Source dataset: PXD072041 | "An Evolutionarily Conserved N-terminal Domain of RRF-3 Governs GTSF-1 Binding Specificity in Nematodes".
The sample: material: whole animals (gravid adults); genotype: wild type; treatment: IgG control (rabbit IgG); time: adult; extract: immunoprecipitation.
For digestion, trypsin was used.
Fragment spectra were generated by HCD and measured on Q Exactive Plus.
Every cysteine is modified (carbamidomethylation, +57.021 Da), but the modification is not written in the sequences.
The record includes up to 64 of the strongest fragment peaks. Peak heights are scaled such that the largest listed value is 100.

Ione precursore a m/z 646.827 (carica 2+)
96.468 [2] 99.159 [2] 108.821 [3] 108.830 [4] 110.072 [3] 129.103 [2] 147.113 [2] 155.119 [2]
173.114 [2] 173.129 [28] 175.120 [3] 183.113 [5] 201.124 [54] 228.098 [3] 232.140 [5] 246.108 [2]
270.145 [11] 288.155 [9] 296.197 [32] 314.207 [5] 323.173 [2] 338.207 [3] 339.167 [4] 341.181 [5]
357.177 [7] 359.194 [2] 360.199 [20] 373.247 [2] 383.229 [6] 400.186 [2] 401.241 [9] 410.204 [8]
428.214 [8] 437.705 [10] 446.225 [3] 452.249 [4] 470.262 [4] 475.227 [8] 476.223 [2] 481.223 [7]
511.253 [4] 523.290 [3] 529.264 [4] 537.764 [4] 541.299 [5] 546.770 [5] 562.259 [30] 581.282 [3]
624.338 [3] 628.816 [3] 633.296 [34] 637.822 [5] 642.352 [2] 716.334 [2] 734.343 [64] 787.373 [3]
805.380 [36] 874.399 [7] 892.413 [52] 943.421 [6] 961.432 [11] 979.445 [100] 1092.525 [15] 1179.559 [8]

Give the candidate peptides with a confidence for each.
LSISSATASDQGR
Certainty: high

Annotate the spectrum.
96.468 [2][?] 99.159 [2][?] 108.821 [3][?] 108.830 [4][?] 110.072 [3][?] 129.103 [2][?] 147.113 [2][?] 155.119 [2][?]
173.114 [2][?] 173.129 [28][a2] 175.120 [3][y1] 183.113 [5][b2-H2O] 201.124 [54][b2] 228.098 [3][int. SSA-H2O] 232.140 [5][y2] 246.108 [2][int. SSA]
270.145 [11][int. SIS-H2O] 288.155 [9][int. SIS] 296.197 [32][b3-H2O] 314.207 [5][b3] 323.173 [2][?] 338.207 [3][?] 339.167 [4][?] 341.181 [5][?]
357.177 [7][?] 359.194 [2][int. ISSA] 360.199 [20][y3] 373.247 [2][a4] 383.229 [6][b4-H2O] 400.186 [2][?] 401.241 [9][b4] 410.204 [8][?]
428.214 [8][?] 437.705 [10][y9-H2O^2+] 446.225 [3][?] 452.249 [4][?] 470.262 [4][b5-H2O] 475.227 [8][y4] 476.223 [2][?] 481.223 [7][y10-H2O^2+]
511.253 [4][?] 523.290 [3][?] 529.264 [4][?] 537.764 [4][y11-H2O^2+] 541.299 [5][b6-H2O] 546.770 [5][y11^2+] 562.259 [30][y5] 581.282 [3][y12-H2O^2+]
624.338 [3][?] 628.816 [3][?] 633.296 [34][y6] 637.822 [5][prec-H2O^2+] 642.352 [2][b7-H2O] 716.334 [2][y7-H2O] 734.343 [64][y7] 787.373 [3][y8-H2O]
805.380 [36][y8] 874.399 [7][y9-H2O] 892.413 [52][y9] 943.421 [6][?] 961.432 [11][y10-H2O] 979.445 [100][y10] 1092.525 [15][y11] 1179.559 [8][y12]

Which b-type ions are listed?
b2, b3 and b4.

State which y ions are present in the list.
y1, y2, y3, y4, y5, y6, y7, y8, y9, y10, y11 and y12.

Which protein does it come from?
Basement membrane-specific heparan sulfate proteoglycan core protein (WBGene00099475, A0A8R1YA67, Pristionchus pacificus), residues 854 to 866.

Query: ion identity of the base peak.
The ion y10 accounts for m/z 979.445: the last 10 residues (SSATASDQGR), charge 1+.